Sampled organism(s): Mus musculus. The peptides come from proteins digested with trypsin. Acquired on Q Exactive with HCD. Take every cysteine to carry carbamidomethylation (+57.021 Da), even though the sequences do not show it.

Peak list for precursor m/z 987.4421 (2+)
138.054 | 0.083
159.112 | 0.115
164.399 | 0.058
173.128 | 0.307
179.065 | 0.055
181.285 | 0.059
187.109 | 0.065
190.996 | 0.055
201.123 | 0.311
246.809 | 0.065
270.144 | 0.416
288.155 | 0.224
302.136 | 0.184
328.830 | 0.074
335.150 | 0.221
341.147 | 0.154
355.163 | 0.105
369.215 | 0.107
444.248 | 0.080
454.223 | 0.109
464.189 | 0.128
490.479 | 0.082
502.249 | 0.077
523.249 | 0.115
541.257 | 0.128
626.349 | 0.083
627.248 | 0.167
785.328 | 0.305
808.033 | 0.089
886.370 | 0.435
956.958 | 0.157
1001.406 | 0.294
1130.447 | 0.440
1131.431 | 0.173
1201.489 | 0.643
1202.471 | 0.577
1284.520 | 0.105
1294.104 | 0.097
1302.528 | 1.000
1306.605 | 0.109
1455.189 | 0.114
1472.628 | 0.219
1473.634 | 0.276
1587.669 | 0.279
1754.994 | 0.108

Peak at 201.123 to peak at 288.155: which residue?
That is a gap of 87.032, so it matches serine (S) (residue mass 87.032).

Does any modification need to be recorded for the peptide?
None.

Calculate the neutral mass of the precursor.
By the relation M = (m/z − 1.00728) × 2, M is 1972.870 Da.

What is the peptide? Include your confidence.
SLSVDGLTAEDTGTYECR 0.99

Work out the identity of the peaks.
y2 (335.15) | y3 (464.19) | y4 (627.25) | y6 (785.33) | y7 (886.37) | y8 (1001.41) | y9 (1130.45) | y10 (1201.49) | y11 (1302.53) | y13 (1472.63) | y14 (1587.67) | b2 (201.12) | b3 (288.16) | b5 (502.25) | y11-H2O (1284.52) | b3-H2O (270.14) | b4-H2O (369.22) | b6-H2O (541.26) | a2 (173.13) | int(SV-CO) (159.11) | int(SV) (187.11) | int(SVD) (302.14) | y13 M+1 (1473.63)

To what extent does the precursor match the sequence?
The calculated m/z is 987.4415, so the error is +0.6 ppm.

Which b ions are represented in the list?
b2, b3 and b5.

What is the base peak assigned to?
m/z 1302.528 = y11; the last 11 residues (TAEDTGTYECR), charge 1+.